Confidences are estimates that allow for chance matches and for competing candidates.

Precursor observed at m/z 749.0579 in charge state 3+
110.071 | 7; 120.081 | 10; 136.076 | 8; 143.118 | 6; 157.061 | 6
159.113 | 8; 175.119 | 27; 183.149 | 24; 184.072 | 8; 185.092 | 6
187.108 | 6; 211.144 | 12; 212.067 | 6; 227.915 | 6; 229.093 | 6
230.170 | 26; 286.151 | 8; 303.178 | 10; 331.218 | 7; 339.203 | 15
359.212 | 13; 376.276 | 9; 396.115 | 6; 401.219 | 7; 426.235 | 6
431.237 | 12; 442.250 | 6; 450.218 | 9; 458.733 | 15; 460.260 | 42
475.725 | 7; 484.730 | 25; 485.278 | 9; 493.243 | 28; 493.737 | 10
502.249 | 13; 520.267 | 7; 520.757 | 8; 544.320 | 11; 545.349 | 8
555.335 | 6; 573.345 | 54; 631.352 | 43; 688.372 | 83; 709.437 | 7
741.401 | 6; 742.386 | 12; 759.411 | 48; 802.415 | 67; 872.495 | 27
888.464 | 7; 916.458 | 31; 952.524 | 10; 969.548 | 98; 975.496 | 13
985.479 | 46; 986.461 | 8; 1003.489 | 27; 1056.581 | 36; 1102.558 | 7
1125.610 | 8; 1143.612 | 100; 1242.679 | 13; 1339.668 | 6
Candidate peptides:
1. [TMT6plex]-ETIDNNSVSSPLQSLQQR (confidence 99%)
Theoretical neutral mass: 2244.1549 Da; Precursor mass error: -1.3 ppm; Explained intensity: 83%; Bonds covered: 17 of 17; Organism: Homo sapiens; Neutral mass: 2244.152 Da
Peak labels: 159.113 = internal SV-CO; 175.119 = y1; 183.149 = internal PL-CO; 185.092 = internal SP; 187.108 = internal SV; 211.144 = internal PL; 229.093 = internal NN; 230.170 = tag ion; 286.151 = y2-NH3; 303.178 = y2; 331.218 = a1; 339.203 = internal PLQ; 359.212 = b1; 426.235 = internal SPLQ; 431.237 = y3; 442.250 = b2-H2O; 460.260 = b2; 485.278 = y8²⁺; 544.320 = y4; 545.349 = a3; 555.335 = b3-H2O; 573.345 = b3; 631.352 = y5; 688.372 = b4; 741.401 = y6-H2O; 742.386 = y6-NH3; 759.411 = y6; 802.415 = b5; 872.495 = y7; 888.464 = a6; 916.458 = b6; 952.524 = y8-NH3; 969.548 = y8; 975.496 = a7; 985.479 = b7-H2O; 986.461 = b7-NH3; 1003.489 = b7; 1056.581 = y9; 1102.558 = b8; 1125.610 = y10-H2O; 1143.612 = y10; 1242.679 = y11

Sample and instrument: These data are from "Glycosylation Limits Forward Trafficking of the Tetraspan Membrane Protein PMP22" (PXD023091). Taxon: Homo sapiens. The sample: strain: HEK293; material: cell lysate; treatment: anti-myc co-immunoprecipitation (PMP22 bait); extract: anti-myc immunoprecipitate; method: TMT 6-plex, MudPIT LC-MS/MS. Digestion of the proteins employed trypsin. Fragmentation type: HCD.